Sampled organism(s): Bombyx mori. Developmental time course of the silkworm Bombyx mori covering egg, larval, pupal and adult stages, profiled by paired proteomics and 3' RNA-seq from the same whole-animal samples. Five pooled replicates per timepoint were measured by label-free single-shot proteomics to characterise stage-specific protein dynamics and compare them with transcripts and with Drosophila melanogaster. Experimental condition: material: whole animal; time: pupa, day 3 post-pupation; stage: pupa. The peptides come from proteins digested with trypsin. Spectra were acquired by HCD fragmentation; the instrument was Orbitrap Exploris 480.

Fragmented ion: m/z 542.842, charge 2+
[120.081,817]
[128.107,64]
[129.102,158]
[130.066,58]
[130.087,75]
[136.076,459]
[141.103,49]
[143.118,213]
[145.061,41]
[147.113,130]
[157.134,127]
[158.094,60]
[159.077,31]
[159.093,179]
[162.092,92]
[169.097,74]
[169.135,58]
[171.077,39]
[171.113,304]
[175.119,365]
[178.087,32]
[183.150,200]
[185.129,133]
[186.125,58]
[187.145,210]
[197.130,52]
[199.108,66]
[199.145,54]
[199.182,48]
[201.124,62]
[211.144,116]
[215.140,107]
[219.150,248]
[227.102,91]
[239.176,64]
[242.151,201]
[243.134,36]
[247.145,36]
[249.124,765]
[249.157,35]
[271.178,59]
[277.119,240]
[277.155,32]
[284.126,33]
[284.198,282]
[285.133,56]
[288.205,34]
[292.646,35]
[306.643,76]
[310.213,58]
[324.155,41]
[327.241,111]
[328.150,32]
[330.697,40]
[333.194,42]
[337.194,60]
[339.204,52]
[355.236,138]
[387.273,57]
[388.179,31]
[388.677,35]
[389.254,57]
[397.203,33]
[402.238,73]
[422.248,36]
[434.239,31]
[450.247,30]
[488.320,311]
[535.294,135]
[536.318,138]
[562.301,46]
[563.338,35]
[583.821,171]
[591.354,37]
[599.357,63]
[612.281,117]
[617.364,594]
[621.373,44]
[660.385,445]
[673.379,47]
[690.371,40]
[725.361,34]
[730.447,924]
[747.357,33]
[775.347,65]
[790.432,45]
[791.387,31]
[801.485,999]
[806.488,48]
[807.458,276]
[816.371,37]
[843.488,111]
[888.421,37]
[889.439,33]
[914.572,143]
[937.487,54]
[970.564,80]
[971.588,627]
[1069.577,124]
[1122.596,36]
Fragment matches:
801.485,y7
730.447,y6
971.588,y9
617.364,y5
175.119,y1
488.320,y4
171.113,b2
284.198,b3
143.118,a2
242.151,int. GLA
914.572,y8
355.236,b4
327.241,a4
599.357,y5-18
158.094,y1-17
271.178,y2-17
387.273,y3
288.205,y2
Suggested sequence: LGLALETVLR
Match confidence: very strong
Mods: none
Theoretical neutral mass: 1083.6652 Da
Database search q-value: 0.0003
From protein: Glycosylphosphatidylinositol anchor attachment 1 protein (101747211, A0A8R2ANM2)
Species: Bombyx mori
Observed mass: 1083.669 Da